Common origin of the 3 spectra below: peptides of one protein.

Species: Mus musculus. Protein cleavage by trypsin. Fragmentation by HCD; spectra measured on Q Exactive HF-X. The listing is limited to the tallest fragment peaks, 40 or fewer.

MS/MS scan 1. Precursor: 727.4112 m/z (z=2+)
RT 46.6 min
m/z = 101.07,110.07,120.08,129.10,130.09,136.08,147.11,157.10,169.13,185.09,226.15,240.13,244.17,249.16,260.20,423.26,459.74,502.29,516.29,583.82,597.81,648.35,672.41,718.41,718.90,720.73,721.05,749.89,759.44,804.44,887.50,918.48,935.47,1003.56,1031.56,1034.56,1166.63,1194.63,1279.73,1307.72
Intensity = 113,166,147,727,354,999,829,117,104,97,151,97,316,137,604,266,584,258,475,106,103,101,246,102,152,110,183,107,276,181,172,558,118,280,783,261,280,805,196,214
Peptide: ISRYQGVNLYIK
Estimated probability: 99%
What each peak is:
mz,ion
101.07,imm Q
129.10,y1-H2O
130.09,y1-NH3
136.08,imm Y
147.11,y1
157.10,int(GV)
260.20,y2
423.26,y3
459.74,b8^2
516.29,b9^2
597.81,b10^2
648.35,b5
718.41,p-H2O^2
718.90,p-NH3^2
804.44,b7
918.48,b8
1003.56,a9
1031.56,b9
1166.63,a10
1194.63,b10
1307.72,b11

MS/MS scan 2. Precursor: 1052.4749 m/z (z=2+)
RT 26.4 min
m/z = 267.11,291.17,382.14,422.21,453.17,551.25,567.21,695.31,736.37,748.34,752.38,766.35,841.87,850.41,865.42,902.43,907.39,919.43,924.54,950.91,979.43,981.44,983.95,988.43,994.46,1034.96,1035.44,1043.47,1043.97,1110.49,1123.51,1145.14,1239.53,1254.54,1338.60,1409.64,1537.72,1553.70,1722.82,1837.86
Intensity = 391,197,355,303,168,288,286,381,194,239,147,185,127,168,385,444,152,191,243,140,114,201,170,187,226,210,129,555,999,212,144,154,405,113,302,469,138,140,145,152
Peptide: HEDANKAVEEMNGKEMSGK
Estimated probability: 99%
What each peak is:
mz,ion
267.11,b2
291.17,y3
382.14,b3
422.21,y4
453.17,b4
551.25,y5
567.21,b5
695.31,b6
736.37,y7
748.34,b7-H2O
766.35,b7
841.87,b15^2
850.41,y8
865.42,b8
907.39,b16^2
919.43,y17^2
950.91,b17^2
979.43,b18^2
981.44,y9
983.95,y18^2
994.46,b9
1043.47,p-H2O^2
1043.97,p-NH3^2
1110.49,y10
1123.51,b10
1239.53,y11
1254.54,b11
1338.60,y12
1409.64,y13
1537.72,y14
1553.70,b14
1722.82,y16

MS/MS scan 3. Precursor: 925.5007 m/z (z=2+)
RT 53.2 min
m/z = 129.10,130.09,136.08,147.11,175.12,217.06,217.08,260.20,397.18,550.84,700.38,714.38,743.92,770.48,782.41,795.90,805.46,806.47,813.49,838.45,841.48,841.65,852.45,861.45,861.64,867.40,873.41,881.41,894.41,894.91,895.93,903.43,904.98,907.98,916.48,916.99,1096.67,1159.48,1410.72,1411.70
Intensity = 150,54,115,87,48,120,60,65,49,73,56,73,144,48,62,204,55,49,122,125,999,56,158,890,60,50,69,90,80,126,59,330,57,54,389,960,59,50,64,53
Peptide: (-17.03)-QERISRYQGVNLYIK
Estimated probability: 99%
What each peak is:
mz,ion
129.10,y1-H2O
130.09,y1-NH3
136.08,imm Y
147.11,y1
260.20,y2
397.18,b3
714.38,b12^2
795.90,b13^2
805.46,y13^2
806.47,y7
852.45,b14^2
861.45,y14-NH3^2
916.48,b7
916.99,p-NH3^2
1410.72,b12-NH3

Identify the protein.
Polyadenylate-binding protein (Pabpc4, Q6PHQ9).

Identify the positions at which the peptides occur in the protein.
HEDANKAVEEMNGKEMSGK (241-259), QERISRYQGVNLYIK (285-299), ISRYQGVNLYIK (288-299).

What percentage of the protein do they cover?
The coverage comes to 34 of 660 residues, or 5%.